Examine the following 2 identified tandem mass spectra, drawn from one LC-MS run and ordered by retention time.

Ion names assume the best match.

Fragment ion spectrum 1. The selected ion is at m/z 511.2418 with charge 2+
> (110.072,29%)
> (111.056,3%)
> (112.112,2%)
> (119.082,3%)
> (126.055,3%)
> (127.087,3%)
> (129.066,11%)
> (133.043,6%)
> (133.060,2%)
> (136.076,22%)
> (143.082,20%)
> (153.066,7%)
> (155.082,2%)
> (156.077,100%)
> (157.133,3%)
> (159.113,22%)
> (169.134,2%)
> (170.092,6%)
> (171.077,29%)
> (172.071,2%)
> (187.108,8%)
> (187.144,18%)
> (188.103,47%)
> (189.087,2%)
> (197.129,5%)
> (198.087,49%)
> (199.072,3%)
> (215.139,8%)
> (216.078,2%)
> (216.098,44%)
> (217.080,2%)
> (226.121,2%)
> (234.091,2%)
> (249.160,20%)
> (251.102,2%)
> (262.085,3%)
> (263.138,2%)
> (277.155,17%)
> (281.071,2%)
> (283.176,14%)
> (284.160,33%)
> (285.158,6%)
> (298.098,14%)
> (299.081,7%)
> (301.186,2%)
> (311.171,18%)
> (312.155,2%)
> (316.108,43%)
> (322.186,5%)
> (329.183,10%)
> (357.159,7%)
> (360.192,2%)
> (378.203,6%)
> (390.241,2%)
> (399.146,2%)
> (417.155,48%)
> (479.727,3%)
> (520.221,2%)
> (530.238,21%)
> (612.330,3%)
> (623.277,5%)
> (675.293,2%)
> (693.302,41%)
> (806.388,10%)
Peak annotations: 110.072 imm(H); 133.043 imm(C(cam)); 136.076 imm(Y); 156.077 y1; 187.144 int. TI-28; 188.103 a2; 197.129 int. TI-18; 198.087 b2-18; 199.072 b2-17; 215.139 int. TI; 216.098 b2; 234.091 int. TC[Carbamidomethyl]-28; 249.160 int. IY-28; 262.085 int. TC[Carbamidomethyl]; 277.155 int. IY; 298.098 y2-18; 301.186 a3; 311.171 b3-18; 312.155 b3-17; 316.108 y2; 329.183 b3; 360.192 int. TIY-18; 378.203 int. TIY; 390.241 int. IYI; 399.146 y3-18; 417.155 y3; 530.238 y4; 675.293 y5-18; 693.302 y5; 806.388 y6
Best candidate: NTIYITC[Carbamidomethyl]H
How sure: 99%
Elemental formula: C44H68N12O14S
Precursor error: -0.8 ppm
Cleavage: one end was not made by the enzyme
Order not fixed by the main ion series: N1-T2

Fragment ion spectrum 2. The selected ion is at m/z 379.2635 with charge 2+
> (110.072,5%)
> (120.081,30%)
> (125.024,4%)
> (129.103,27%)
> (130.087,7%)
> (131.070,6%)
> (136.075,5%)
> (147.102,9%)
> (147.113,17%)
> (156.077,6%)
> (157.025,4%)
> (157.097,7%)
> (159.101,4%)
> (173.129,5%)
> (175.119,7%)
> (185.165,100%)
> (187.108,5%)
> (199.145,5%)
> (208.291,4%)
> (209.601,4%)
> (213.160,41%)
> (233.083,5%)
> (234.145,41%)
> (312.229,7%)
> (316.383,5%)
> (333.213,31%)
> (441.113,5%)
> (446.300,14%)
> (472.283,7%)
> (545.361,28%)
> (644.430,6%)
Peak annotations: 129.103 y1-18; 130.087 y1-17; 147.113 y1; 185.165 a2; 187.108 int. VS; 199.145 int. VV; 213.160 b2; 234.145 y2; 312.229 b3; 333.213 y3; 446.300 y4; 545.361 y5; 644.430 y6
Best candidate: LVVIVSK
How sure: 99%
Elemental formula: C36H68N8O9
Precursor error: +2.0 ppm
Cleavage: one end was not made by the enzyme
Order not fixed by the main ion series: none

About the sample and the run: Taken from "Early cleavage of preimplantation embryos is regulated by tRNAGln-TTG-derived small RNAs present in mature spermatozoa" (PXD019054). Taxon: Sus scrofa domesticus. Sample details: material: mature oocyte lysate; extract: RNA pull-down eluate. Protein cleavage by trypsin. The instrument was Q Exactive HF.